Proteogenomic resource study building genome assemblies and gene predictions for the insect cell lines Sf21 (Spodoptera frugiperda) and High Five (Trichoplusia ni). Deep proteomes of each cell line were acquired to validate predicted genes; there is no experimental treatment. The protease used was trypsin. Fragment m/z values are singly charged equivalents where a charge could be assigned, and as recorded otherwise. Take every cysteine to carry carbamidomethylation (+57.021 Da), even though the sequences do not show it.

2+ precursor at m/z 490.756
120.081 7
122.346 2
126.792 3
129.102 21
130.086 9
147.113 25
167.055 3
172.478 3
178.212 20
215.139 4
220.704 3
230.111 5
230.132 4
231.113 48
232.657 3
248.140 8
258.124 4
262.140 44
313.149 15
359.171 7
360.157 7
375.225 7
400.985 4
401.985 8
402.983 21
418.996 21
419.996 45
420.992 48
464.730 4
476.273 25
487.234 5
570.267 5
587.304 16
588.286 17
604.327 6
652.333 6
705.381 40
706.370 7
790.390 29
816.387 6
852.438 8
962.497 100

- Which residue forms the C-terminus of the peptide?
  It is lysine (K).

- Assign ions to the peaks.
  {"y1": 147.113, "y2": 262.140, "y3": 375.225, "y4": 476.273, "y5": 604.327, "y6": 705.381, "y7": 852.438, "y1-H2O": 129.102, "y1-NH3": 130.086, "y5-NH3": 587.304, "b2-H2O": 258.124, "b3-H2O": 359.171, "b3-NH3": 360.157, "b4-H2O": 487.234, "b5-H2O": 588.286, "b7-H2O": 816.387, "a2": 248.140, "immonium F": 120.081}

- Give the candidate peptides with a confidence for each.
  QFTQTLDK, near certain, 99%

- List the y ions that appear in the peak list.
  y1, y2, y3, y4, y5, y6 and y7.